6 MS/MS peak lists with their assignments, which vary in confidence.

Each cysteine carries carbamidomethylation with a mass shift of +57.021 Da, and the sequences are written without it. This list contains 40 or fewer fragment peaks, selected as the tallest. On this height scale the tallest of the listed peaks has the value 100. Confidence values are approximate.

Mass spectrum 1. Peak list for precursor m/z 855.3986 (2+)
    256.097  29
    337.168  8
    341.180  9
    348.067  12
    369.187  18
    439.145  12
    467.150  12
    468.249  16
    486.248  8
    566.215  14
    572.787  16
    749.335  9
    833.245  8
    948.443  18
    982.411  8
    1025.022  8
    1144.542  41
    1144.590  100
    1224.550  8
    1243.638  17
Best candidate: DS(ph)AIVPVYYYVNAR
How sure: 0.90
Monoisotopic mass: 1708.7862 Da; Bonds covered: 3 of 13; Protein: Periplasmic oligopeptide-binding protein OppA (oppA, P23843); Precursor neutral mass: 1708.783 Da
Fragment annotation:
  467.150 b4
  468.249 b5-H3PO4
  566.215 b5
  572.787 y9++
  948.443 y7
  1243.638 y10

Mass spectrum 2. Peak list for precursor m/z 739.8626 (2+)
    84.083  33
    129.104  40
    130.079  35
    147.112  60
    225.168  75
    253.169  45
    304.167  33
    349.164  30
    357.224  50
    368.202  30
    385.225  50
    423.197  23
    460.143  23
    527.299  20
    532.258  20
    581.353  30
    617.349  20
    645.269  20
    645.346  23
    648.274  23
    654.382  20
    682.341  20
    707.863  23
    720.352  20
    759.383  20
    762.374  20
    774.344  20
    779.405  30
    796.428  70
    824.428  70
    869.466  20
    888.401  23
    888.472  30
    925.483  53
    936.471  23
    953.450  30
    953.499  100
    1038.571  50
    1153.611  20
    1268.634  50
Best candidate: RLDM(ox)LNEELSDK
How sure: 0.90
Monoisotopic mass: 1477.7083 Da; Bonds covered: 5 of 11; Protein: Chaperone protein ClpB (clpB, P63285); Precursor neutral mass: 1477.711 Da
Fragment annotation:
  84.083 imm. K-NH3
  129.104 y1-H2O
  147.112 y1
  253.169 b2-NH3
  357.224 a3
  368.202 b3-NH3
  385.225 b3
  532.258 b4
  617.349 a5
  645.346 b5
  707.863 precursor-CH4SO++
  720.352 y6
  759.383 b6
  824.428 b7-CH4SO

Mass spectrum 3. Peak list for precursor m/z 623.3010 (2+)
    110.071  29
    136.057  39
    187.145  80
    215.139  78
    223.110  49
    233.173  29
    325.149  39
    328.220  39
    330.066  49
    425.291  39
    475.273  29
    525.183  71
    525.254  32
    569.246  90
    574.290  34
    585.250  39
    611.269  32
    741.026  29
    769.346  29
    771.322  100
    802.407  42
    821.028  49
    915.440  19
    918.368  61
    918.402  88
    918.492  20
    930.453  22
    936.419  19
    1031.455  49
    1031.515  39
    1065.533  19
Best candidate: TLIFAMPGST(ph)K
How sure: 0.50
Not ruled out: TLIFAMPGS(ph)TK (0.40)
Protein: Molybdenum cofactor biosynthesis protein B (moaB, P0AF00); Precursor neutral mass: 1244.587 Da
Fragment annotation for the leading candidate:
  187.145 a2
  215.139 b2
  328.220 b3
  771.322 y7
  918.368 y8
  918.492 b9
  1031.455 y9

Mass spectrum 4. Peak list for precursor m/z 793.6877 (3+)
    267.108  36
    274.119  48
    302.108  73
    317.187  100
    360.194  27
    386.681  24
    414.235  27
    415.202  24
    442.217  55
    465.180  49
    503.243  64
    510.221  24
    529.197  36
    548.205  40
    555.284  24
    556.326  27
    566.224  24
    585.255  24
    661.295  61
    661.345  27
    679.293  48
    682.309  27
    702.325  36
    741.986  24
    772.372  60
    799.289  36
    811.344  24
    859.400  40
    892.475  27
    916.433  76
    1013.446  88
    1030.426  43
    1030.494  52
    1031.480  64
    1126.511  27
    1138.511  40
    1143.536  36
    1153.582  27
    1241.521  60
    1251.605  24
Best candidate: DWYTLMNTIINGSAS(ph)EADAAR
How sure: 0.90
Monoisotopic mass: 2378.0250 Da; Bonds covered: 8 of 20; Protein: Stringent starvation protein A (sspA, P0ACA5); Precursor neutral mass: 2378.041 Da
Fragment annotation:
  274.119 a2
  302.108 b2
  317.187 y3
  386.681 y8-H3PO4++
  465.180 b3
  548.205 b4-H2O
  566.224 b4
  661.295 b5-H2O
  679.293 b5
  772.372 y8-H3PO4
  799.289 y7
  859.400 y9-H3PO4
  1138.511 b9
  1143.536 y12-H3PO4
  1241.521 y12
  1251.605 b10

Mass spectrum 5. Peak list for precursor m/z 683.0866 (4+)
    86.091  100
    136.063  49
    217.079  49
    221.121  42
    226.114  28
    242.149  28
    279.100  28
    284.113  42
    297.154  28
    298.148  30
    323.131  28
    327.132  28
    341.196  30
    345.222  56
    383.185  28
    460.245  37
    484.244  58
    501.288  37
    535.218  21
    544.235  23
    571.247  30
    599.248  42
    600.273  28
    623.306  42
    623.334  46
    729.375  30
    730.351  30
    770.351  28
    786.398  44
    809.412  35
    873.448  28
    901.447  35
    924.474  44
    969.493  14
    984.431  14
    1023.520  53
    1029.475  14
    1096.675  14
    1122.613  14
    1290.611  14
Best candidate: TFDNGVICASEQSVVVVDSVYDAVR
How sure: 0.90
Monoisotopic mass: 2728.3014 Da; Bonds covered: 6 of 24; Protein: Bifunctional aldehyde-alcohol dehydrogenase AdhE (adhE, P0A9Q8); Precursor neutral mass: 2728.317 Da
Fragment annotation:
  345.222 y3
  460.245 y4
  535.218 b5
  623.306 y5
  730.351 b7-NH3
  809.412 y7
  1023.520 y9

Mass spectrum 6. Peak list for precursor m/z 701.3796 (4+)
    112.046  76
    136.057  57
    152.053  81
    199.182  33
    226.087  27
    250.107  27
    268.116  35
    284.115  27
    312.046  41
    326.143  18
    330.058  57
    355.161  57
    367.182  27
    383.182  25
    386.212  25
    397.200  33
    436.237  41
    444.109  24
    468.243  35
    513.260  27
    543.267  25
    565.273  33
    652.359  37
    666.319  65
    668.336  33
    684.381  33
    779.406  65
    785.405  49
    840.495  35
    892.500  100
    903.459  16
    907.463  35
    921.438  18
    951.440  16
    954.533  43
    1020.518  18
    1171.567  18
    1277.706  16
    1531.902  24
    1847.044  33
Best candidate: ETAALEAVTAPSTVIATGGGIILTEFNR
How sure: 0.90
Monoisotopic mass: 2801.4811 Da; Bonds covered: 7 of 27; Protein: Shikimate kinase 2 (aroL, P0A6E3); Precursor neutral mass: 2801.489 Da
Fragment annotation:
  355.161 b4-H2O
  436.237 y3
  468.243 b5-H2O
  565.273 y4
  666.319 y5
  668.336 b7-H2O
  779.406 y6
  785.405 b8
  892.500 y7
  1277.706 y12

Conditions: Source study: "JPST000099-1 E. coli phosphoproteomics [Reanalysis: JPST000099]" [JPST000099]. This one is from Escherichia coli. Protease used: trypsin. The measurements were made on TripleTOF 5600.